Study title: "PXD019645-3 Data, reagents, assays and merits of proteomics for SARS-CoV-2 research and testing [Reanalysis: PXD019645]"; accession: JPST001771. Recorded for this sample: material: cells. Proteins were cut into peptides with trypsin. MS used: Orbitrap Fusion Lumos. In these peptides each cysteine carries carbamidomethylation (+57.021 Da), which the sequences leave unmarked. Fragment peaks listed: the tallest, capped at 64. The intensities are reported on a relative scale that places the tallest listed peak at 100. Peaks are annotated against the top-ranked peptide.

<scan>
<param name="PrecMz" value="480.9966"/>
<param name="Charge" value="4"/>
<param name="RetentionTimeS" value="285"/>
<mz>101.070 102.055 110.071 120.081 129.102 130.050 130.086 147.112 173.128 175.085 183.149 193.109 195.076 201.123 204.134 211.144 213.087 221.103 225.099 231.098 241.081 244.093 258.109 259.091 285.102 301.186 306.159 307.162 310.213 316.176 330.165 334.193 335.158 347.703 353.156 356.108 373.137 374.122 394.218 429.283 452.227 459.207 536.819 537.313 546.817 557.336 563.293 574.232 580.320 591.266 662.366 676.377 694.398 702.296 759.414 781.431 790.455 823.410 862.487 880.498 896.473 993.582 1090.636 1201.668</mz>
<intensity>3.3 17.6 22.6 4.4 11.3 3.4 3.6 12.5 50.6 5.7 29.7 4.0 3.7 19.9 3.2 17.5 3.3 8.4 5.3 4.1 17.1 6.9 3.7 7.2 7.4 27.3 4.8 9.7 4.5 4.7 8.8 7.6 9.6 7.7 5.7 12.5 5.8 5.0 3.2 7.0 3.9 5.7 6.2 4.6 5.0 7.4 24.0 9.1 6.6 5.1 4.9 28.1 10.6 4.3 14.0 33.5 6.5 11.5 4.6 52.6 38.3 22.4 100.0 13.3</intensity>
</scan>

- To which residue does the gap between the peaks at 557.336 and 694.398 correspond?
  The peaks are 137.062 apart, matching histidine (H) with residue mass 137.059.

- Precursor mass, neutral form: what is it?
  Neutral mass = 4 × (m/z − 1.00728) = 1919.957 Da.

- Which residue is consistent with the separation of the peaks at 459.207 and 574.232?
  Gap 115.025: aspartate (D), residue mass 115.027.

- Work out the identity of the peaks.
  Q immonium 101.070, E immonium 102.055, H immonium 110.071, y1-H2O 129.102, y1-NH3 130.086, y1 147.112, a2 173.128, int(PI-CO) 183.149, b2 201.123, y2 204.134, int(PI) 211.144, int(SH) 225.099, int(EE-CO) 231.098, int(EE-H2O) 241.081, int(DQ) 244.093, int(QE) 258.109, int(EE) 259.091, y3 301.186, int(PIV) 310.213, b3 330.165, y6²⁺ 347.703, int(SHQ) 353.156, int(EDQ) 373.137, int(HQK) 394.218, y4 429.283, int(VSHQ) 452.227, b4 459.207, y10-H2O²⁺ 536.819, y10-NH3²⁺ 537.313, y5 557.336, b5 574.232, int(PIVSHQ) 662.366, y6 694.398, b6 702.296, y7 781.431, y8-H2O 862.487, y8 880.498, y9 993.582, y10 1090.636, y11-H2O 1201.668

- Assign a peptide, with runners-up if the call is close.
  SLEEDQEPIVSHQKPGK
Chance of being right: 0.99

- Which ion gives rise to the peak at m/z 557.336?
  The peak at m/z 557.336 belongs to y5, i.e. the last 5 residues (QKPGK), charge 1+.

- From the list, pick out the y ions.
  y1, y2, y3, y4, y5, y6, y7, y8, y9 and y10.